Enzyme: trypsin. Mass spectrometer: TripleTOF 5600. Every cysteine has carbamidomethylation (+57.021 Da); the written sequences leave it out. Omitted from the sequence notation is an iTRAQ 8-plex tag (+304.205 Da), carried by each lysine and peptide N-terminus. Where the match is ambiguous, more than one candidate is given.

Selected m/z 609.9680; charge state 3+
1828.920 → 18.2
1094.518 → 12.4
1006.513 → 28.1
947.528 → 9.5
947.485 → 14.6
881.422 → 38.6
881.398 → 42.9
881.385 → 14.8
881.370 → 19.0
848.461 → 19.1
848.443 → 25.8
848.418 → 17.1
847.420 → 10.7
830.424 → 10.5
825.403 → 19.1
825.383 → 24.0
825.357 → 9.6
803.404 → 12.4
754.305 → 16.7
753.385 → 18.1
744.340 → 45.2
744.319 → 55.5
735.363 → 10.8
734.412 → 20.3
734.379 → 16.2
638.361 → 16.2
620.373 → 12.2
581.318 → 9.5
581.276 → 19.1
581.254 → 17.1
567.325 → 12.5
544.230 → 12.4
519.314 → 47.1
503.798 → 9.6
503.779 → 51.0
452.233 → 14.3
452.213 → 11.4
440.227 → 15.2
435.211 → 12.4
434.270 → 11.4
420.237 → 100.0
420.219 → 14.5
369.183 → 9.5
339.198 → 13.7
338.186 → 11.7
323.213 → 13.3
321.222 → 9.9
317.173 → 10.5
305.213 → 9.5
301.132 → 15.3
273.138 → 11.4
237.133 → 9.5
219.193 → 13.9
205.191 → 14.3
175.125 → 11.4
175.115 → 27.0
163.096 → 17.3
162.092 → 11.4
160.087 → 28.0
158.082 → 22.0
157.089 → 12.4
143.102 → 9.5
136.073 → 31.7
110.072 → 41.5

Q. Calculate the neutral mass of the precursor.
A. 1826.882 Da = 3 × (m/z − 1.00728).

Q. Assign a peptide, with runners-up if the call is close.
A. {"DVTNNVHYENYR": "very high, 99%"}

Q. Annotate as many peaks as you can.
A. imm. H 110.07, imm. Y 136.07, y2 338.19, b1 420.24, y3-NH3 435.21, y3 452.23, b2 519.31, y4 581.28, b3 620.37, b4 734.41, y5 744.34, b5-H2O 830.42, b5 848.44, y6 881.39, b6 947.53, y8 1094.52

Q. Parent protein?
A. Septin (SEPTIN7, A0ABI7WMC4), residues 316 to 327.

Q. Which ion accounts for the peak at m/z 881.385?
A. m/z 881.385 is due to y6, that is, the last 6 residues (HYENYR), charge 1+.

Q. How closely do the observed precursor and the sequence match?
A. The error is -1.8 ppm, given a calculated m/z of 609.9691.

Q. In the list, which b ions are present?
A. b1, b2, b3, b4, b5 and b6.